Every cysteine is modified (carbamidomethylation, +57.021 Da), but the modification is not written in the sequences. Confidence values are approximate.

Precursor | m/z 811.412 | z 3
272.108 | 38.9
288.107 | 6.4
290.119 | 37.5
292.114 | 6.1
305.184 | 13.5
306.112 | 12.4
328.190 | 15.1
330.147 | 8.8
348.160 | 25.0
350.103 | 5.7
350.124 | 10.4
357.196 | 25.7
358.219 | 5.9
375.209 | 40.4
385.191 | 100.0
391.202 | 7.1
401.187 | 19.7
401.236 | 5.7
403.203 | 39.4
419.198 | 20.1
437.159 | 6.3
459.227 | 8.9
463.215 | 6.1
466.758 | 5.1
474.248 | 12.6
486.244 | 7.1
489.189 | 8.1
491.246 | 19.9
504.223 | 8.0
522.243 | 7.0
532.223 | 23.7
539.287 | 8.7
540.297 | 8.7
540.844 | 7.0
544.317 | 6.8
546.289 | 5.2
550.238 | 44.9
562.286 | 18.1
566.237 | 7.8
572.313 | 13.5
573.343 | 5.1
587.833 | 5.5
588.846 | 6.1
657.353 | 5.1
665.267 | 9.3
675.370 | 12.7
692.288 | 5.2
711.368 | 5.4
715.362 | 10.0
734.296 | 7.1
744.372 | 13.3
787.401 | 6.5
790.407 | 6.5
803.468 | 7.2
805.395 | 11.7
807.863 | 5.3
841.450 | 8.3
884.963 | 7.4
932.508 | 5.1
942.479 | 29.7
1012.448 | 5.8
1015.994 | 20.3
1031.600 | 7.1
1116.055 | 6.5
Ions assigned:
ion	m/z
y3	305.184
y5	491.246
y6	562.286
y7	675.370
y8	803.468
y9	932.508
y9^2+	466.758
y10^2+	540.297
y13^2+	711.368
y15^2+	841.450
y16^2+	884.963
b3	306.112
b4	419.198
b5	550.238
y7-H2O	657.353
y11-H2O^2+	587.833
b3-H2O	288.107
b4-H2O	401.187
b5-H2O	532.223
b7-NH3	734.296
a4	391.202
a5	522.243
prec-H2O^3+	805.395
M(+15.99)SI-H2O internal	330.147
M(+15.99)SI internal	348.160
Matches:
- AM(+15.99)SIMNSFINDIFEKLAGESAK	moderate
- AMSIM(+15.99)NSFINDIFEKLAGESAK	very weak
The site of the modification is ambiguous.
Measured neutral mass: 2431.214 Da

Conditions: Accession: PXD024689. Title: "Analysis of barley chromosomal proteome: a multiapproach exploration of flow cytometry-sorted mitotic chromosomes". The biological source of the sample is Hordeum vulgare. Sample conditions: strain: Morex. Digestion was done with trypsin. Analysis was carried out on maXis.